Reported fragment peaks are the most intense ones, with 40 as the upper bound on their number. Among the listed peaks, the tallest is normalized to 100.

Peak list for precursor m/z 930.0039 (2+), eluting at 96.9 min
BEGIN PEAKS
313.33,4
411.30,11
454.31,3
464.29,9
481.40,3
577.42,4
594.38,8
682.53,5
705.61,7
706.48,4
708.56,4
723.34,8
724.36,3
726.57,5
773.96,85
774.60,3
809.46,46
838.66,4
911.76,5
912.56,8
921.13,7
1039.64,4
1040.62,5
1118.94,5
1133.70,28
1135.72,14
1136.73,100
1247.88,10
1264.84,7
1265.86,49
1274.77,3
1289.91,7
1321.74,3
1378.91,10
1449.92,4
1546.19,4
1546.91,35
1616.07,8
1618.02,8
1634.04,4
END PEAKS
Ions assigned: y11+ at 1136.73; y15++ at 773.96; y12+ at 1265.86; y16++ at 809.46; y15+ at 1546.91; y13+ at 1378.91; y12-H2O+ at 1247.88; b5-NH3+ at 464.29; b7+ at 723.34; b6+ at 594.38; y16+ at 1618.02; b16-H2O+ at 1616.07; a13+ at 1264.84; p-H2O++ at 921.13; b7-H2O+ at 705.61; y6+ at 682.53; b6-NH3+ at 577.42; y8+ at 838.66; b16+ at 1634.04; y14+ at 1449.92; y10+ at 1039.64; b3+ at 313.33; y4+ at 454.31; b13-H2O+ at 1274.77; b5+ at 481.40; b7+ iso1 at 724.36
Best match: QIAPAIEPSNGVDIIDAK(+8)
Assignment confidence: secure, 99%
PTMs: a heavy SILAC label on K18; Calculated mass: 1857.9927 Da; Explained intensity: 80%; Bond coverage: 11 of 17; Order taken from the database: Q1-I2, S9-N10, G11-V12, D13-I14, I15-D16, A17-K18

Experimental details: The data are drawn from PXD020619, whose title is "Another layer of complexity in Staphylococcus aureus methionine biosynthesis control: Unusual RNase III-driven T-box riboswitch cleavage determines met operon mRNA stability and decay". This one is from Staphylococcus aureus subsp. aureus str. Newman. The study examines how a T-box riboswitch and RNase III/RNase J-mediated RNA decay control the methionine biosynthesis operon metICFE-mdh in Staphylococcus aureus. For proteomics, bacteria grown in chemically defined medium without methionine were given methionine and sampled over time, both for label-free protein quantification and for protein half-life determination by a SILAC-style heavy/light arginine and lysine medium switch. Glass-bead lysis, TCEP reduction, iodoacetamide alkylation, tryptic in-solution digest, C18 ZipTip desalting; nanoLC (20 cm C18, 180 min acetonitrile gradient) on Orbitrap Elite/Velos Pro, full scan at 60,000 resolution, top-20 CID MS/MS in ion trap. Digestion of the proteins employed trypsin. The experiment used CID for fragmentation. Expect fragment mass errors of up to 0.5 m/z.